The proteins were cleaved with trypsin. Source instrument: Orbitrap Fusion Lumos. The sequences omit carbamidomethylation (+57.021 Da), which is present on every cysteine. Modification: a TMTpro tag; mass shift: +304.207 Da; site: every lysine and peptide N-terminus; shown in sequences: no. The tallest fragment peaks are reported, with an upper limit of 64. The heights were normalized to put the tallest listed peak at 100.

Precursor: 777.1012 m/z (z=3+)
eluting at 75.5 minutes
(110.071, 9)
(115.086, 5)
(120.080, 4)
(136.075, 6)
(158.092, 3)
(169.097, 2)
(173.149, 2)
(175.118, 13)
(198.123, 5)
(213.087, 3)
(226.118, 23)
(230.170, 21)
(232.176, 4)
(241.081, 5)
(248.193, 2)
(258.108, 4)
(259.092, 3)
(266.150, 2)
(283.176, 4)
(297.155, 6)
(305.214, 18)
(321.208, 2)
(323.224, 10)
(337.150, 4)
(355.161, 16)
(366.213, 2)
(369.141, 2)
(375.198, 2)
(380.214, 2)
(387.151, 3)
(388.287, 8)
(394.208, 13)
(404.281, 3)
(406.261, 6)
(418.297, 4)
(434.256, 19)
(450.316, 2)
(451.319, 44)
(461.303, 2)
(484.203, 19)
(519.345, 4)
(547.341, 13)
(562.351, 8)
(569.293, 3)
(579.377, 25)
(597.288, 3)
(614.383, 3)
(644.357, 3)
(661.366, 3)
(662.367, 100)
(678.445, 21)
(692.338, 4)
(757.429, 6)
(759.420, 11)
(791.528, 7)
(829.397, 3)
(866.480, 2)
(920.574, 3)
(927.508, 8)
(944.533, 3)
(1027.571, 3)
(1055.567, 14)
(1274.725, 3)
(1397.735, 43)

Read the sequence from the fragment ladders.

The precursor has m/z 777.1012 and charge 3+, which gives a neutral mass of 2328.282 Da.

Beginning at water plus a proton (19.018), read the y ions from the C-terminus:
y1 451.319: +432.301 = K(+304.21)
y2 579.377: +128.058 = Q
y3 678.445: +99.068 = V
y4 791.528: +113.083 = L/I
y5 920.574: +129.046 = E
y? 1274.725: +354.151 = an unread stretch
Spacing between the final y ion and MH+: 1054.56 = an unread stretch

The b series goes from the N-terminus, and its starting value is a proton (1.007):
b1 434.256: +433.249 = E with the terminal +304.21
b2 547.341: +113.085 = L/I
b3 662.367: +115.026 = D
b4 759.420: +97.053 = P
b6 927.508: +168.088 = a gap, perhaps A + P
b7 1055.567: +128.059 = Q

Combined: ELDP[gap 168.088]Q[gap 354.151]ELVQK. These steps give only the mass of each gap. I and L are not distinguished.

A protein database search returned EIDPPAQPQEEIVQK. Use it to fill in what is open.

168.088 Da is PA, whose residues add up to 168.090.
354.151 Da is PQE, whose residues add up to 354.154.
Peptide mass: 2328.282 Da (calculated).

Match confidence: firm, 99%
Peak assignments:
mz,ion
169.097,internal PA
198.123,internal QP-CO
213.087,internal DP
226.118,internal QP
241.081,internal EE-H2O
258.108,internal QE
259.092,internal EE
266.150,internal PPA
297.155,internal PAQ
305.214,cleaved tag
337.150,internal PQE-H2O
355.161,internal PQE
369.141,internal QEE-H2O
387.151,internal QEE
394.208,internal PPAQ
406.261,a1
434.256,b1
451.319,y1
484.203,internal PQEE
519.345,a2
547.341,b2
562.351,y2-NH3
579.377,y2
597.288,internal PQEEI
644.357,b3-H2O
662.367,b3
678.445,y3
759.420,b4
791.528,y4
920.574,y5
927.508,b6
1027.571,a7
1055.567,b7
1274.725,y8